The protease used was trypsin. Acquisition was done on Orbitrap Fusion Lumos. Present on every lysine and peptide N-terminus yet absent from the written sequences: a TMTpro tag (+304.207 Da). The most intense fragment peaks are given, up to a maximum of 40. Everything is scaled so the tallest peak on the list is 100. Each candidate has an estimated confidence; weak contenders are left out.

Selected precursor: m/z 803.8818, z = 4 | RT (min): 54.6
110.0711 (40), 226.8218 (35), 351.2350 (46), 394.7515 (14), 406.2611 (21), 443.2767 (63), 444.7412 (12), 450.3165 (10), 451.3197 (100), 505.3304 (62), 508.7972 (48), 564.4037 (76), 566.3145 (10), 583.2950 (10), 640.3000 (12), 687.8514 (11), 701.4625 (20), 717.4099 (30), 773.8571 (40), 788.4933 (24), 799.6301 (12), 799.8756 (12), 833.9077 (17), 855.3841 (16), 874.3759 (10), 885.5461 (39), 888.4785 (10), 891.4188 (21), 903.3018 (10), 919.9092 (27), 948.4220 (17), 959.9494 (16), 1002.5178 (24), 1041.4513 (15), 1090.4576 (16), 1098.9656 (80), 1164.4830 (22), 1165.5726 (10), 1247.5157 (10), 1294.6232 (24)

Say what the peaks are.
- y1 +K, 451.3197
- y2 +I, 564.4037
- y3 +H, 701.4625
- y3++, 351.2350
- y4 +S, 788.4933
- y4++, 394.7515
- y5 +P, 885.5461
- y5++, 443.2767
- y6++ +M, 508.7972
- y7++ +D, 566.3145
- y10++ +GAD, 687.8514
- y12++ +YE, 833.9077
- y13++ +D, 891.4188
- y14++ +H, 959.9494
- y14+++, 640.3000
- b1 +T, 406.2611
- b2 +V, 505.3304
- b4 +PD, 717.4099
- b6 +NG, 888.4785
- b7 +N, 1002.5178
- b8 +Y, 1165.5726
- b9 +E, 1294.6232
- b11++ +HD, 773.8571
- b12++ +Y, 855.3841
- b13++ +E, 919.9092
- b14++ +G, 948.4220
- b16++ +AD, 1041.4513
- b17++ +D, 1098.9656
- b18++ +M, 1164.4830
- b17-NH3++, 1090.4576
- b20-H2O++, 1247.5157
- parent-NH3++++, 799.6301
- imm H, 110.0711
- parent-NH3++++ isotope, 799.8756

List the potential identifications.
TVPDNGNYEHDYEGADDMPSHIK, 99%